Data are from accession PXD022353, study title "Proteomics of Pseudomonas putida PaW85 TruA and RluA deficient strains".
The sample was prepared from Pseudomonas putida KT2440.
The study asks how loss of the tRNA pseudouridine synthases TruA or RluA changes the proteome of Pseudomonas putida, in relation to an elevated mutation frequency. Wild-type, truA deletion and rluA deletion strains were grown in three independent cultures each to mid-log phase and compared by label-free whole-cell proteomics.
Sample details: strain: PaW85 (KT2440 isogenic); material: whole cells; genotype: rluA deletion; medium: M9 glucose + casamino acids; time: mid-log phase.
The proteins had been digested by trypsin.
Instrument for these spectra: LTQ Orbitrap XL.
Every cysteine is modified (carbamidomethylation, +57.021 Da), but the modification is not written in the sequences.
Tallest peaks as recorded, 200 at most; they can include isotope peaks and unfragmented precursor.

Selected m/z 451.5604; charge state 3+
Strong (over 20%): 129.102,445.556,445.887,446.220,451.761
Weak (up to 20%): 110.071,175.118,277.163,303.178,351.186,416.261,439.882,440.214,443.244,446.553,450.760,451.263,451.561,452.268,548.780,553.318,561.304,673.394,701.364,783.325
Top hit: QQEREEHLQR (confidence 0.99)
Precursor error: +0.1 ppm
Share of listed intensity explained: 67%
Backbone bonds with an ion: 5 of 9
Protein match: Type IV piliation protein (ycgB, Q88QU1)
Protein's organism: Pseudomonas putida
Measured neutral mass: 1351.659 Da
Order not shown by the fragments: E3-E6
Assigned peaks: 175.12 is y1 | 303.18 is y2 | 416.26 is y3 | 553.32 is y4 | 277.16 is y4 2+ | 548.78 is y8 2+ | 783.33 is b6-NH3 | 445.56 is p-H2O 3+ | 445.89 is p-NH3 3+ | 451.56 is p 3+ | 110.07 is immonium H | 446.22 is p-NH3 3+ M+1 | 446.55 is p-NH3 3+ M+2